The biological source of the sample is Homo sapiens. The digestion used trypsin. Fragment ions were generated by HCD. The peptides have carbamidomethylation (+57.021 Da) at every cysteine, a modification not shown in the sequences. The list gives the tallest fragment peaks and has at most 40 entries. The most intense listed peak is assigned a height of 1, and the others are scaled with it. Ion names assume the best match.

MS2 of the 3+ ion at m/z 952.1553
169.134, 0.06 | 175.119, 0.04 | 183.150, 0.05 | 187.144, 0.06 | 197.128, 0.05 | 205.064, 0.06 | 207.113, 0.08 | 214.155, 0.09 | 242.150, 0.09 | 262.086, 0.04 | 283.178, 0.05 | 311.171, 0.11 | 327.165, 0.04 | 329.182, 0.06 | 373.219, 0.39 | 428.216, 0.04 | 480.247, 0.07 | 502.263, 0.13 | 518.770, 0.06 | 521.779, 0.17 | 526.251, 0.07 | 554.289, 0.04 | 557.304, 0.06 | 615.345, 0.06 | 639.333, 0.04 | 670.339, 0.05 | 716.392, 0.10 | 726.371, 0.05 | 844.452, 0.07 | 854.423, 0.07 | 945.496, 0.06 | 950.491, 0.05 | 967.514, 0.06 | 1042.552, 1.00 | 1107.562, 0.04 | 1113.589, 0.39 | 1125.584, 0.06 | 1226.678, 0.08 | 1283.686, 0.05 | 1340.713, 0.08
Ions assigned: 175.119 y1 +R | 373.219 y3 +PT | 502.263 y4 +E | 615.345 y5 +L | 716.392 y6 +T | 844.452 y7 +Q | 945.496 y8 +T | 1042.552 y9 +P | 521.779 y9 2+ | 1113.589 y10 +A | 557.304 y10 2+ | 1226.678 y11 +L | 1283.686 y12 +G | 1340.713 y13 +G | 242.150 int. GLA | 327.165 int. PTQ | 428.216 int. PTQT | 670.339 int. PTQTLE
Likeliest peptide: [Carbamyl]-Q[Deamidated]ISPASIELSALEMGGLAPTQTLEPTR
Probability: 80%
Runners-up: [Carbamyl]-QISPASIELSALEMGGLAPTQTLEPTR at M+1 (confidence 10%)
A deamidated peptide is hard to tell from a heavier isotope of the unmodified one.
Species: Homo sapiens